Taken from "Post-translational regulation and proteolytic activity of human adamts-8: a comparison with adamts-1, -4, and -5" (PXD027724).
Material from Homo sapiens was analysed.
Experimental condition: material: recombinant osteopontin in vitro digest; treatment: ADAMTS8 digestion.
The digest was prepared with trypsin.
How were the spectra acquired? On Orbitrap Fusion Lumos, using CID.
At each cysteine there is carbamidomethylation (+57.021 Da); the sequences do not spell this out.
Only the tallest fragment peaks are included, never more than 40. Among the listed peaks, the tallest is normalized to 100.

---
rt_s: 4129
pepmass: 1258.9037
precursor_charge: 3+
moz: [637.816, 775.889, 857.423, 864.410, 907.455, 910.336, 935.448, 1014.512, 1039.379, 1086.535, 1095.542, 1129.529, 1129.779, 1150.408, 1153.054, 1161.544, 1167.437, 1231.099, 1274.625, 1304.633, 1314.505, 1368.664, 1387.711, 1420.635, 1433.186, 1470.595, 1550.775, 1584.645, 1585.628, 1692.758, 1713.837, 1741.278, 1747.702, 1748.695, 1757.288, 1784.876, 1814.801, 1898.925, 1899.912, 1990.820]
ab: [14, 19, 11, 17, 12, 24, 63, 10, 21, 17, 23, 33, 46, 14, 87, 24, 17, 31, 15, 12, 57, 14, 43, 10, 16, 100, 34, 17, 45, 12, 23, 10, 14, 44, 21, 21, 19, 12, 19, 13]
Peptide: RHPYFYAPELLYYANKYN(deam)GVFQECCQAEDK
Posterior probability: 0.95
Not ruled out: none found
Modified residues: deamidation on N18
Formula: C172H240N42O51S2
Precursor mass error: -0.7 ppm
Bonds covered: 20 of 29
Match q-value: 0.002
From protein: Albumin (ALB, P02769)
Species: Bos taurus
Order not fixed by the main ion series: R1-H2, P3-Y6, P8-E9, G19-V20, C24-A27
Ions assigned:
910.336  y_7
1039.379  y_8
1167.437  y_9
1314.505  y_10
1470.595  y_12
1585.628  y_13
1748.695  y_14
1990.820  y_16
1420.635  y_23^2+
1741.278  y_28^2+
864.410  b_6
935.448  b_7
1161.544  b_9
1274.625  b_10
637.816  b_10^2+
1387.711  b_11
1550.775  b_12
775.889  b_12^2+
1713.837  b_13
857.423  b_13^2+
1784.876  b_14
1898.925  b_15
1095.542  b_17^2+
1153.054  b_18^2+
1231.099  b_20^2+
1304.633  b_21^2+
1368.664  b_22^2+
1433.186  b_23^2+
1692.758  b_27^2+
1757.288  b_28^2+
1814.801  b_29^2+
1150.408  y_9-NH3
1086.535  b_17-H2O^2+
907.455  a_7
1899.912  b_15 M+1